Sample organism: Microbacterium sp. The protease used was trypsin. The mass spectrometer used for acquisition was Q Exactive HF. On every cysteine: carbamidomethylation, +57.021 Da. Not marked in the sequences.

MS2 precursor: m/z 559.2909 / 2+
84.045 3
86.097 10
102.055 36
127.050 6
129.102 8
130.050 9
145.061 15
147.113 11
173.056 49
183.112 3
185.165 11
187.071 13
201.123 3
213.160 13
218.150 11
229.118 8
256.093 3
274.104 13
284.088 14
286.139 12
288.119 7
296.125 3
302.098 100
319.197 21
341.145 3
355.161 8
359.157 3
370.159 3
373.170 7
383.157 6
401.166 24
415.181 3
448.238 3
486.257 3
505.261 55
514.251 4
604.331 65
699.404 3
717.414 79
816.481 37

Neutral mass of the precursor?
1116.567 Da, calculated as (m/z − 1.00728) × 2.

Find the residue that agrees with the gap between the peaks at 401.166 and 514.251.
gap=113.085; residue=leucine or isoleucine (L/I); residue mass=113.084

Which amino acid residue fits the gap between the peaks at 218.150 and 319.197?
It works out to 101.047, which fits threonine (T) (residue mass 101.048).

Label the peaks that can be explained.
147.113 = y1 +K; 218.150 = y2 +A; 319.197 = y3 +T; 448.238 = y4 +E; 505.261 = y5 +G; 604.331 = y6 +V; 717.414 = y7 +L; 816.481 = y8 +V; 173.056 = b2 +DG; 302.098 = b3 +E; 401.166 = b4 +V; 514.251 = b5 +L; 129.102 = y1-H2O; 201.123 = y2-NH3; 699.404 = y7-H2O; 284.088 = b3-H2O; 383.157 = b4-H2O; 145.061 = a2; 274.104 = a3; 373.170 = a4; 486.257 = a5; 185.165 = int. VL-CO; 187.071 = int. GE; 213.160 = int. VL; 229.118 = int. EV; 286.139 = int. GEV; 288.119 = int. GET; 359.157 = int. GETA; 84.045 = immonium E-H2O; 86.097 = immonium L/I; 102.055 = immonium E

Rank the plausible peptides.
- DGEVLVGETAK (99%)

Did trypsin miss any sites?
No missed sites.